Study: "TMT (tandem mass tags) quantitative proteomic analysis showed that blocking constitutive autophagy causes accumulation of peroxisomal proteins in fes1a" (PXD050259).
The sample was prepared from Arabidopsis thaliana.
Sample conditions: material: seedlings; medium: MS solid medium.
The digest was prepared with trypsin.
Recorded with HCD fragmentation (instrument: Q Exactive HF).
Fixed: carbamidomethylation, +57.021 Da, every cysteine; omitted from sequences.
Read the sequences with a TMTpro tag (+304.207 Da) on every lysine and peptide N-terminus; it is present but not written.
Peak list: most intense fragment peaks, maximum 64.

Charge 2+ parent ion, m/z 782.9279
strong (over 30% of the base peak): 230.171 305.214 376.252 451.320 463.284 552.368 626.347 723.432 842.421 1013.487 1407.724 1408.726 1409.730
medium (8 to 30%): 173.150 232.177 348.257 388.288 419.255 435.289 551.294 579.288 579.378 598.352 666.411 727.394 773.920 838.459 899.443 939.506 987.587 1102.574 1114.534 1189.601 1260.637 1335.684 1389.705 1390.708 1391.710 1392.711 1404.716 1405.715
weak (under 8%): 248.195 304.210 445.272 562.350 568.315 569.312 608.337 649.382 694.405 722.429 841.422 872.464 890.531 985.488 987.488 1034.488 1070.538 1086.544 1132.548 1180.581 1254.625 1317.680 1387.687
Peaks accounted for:
451.32	y1 +K
552.37	y2 +T
666.41	y3 +N
723.43	y4 +G
838.46	y5 +D
939.51	y6 +T
1102.57	y7 +Y
1189.60	y8 +S
376.25	b1 +A
463.28	b2 +S
626.35	b3 +Y
727.39	b4 +T
842.42	b5 +D
899.44	b6 +G
1013.49	b7 +N
1114.53	b8 +T
649.38	y3-NH3
445.27	b2-H2O
608.34	b3-H2O
348.26	a1
435.29	a2
598.35	a3
985.49	a7
1086.54	a8
773.92	p-H2O^2
305.21	tag ion
Proposed peptide: ASYTDGNTK (0.99)
Formula: C55[13C]14H111N13[15N]4O23
Calculated monoisotopic mass: 1563.8390 Da
Intensity explained: 53%
Observed mass: 1563.841 Da